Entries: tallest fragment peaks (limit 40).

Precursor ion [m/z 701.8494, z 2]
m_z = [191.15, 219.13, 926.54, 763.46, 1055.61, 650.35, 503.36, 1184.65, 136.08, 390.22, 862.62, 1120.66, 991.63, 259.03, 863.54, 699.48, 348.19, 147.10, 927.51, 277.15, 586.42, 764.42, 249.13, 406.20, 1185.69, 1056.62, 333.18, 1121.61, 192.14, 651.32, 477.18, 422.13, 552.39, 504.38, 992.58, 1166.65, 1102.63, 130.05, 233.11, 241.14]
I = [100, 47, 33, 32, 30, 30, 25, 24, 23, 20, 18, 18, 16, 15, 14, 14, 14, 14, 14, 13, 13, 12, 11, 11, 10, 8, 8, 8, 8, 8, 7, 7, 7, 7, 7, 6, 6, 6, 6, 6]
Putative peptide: AFEEYLM(+15.99)LGSVK (confidence 0.99)
Modified residues: oxidation on M7
Calculated monoisotopic mass: 1401.6850 Da
Intensity explained: 71%
Measured neutral mass: 1401.684 Da
Residues the ladder does not order: A1-F2, S10-V11
Interpreted peaks: y1+ (147.10); y3+ (333.18); y4+ (390.22); y5+ (503.36); y6+ (650.35); y7+ (763.46); y8+ (926.54); y9+ (1055.61); y10+ (1184.65); b2+ (219.13); b3+ (348.19); b4+ (477.18); y1-NH3+ (130.05); y10-H2O+ (1166.65); a2+ (191.15); Imm-Y (136.08); y5+ isotope (504.38); y6+ isotope (651.32); y7+ isotope (764.42); y8+ isotope (927.51); y9+ isotope (1056.62); y10+ isotope (1185.69)

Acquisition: Experimental condition: organism: Ruminiclostridium cellulolyticum + Desulfovibrio vulgaris + Methanospirillum hungatei + Methanosaeta concilii; strain: H10 + Hildenborough + JF-1 + GP6; material: cells (quad-culture cell pellet); medium: modified VM medium with 10 g/L cellulose. The peptides come from proteins digested with trypsin. Instrument used: LTQ Orbitrap Elite. Fragmentation used: HCD. Fragment m/z values are accurate only to about 0.5.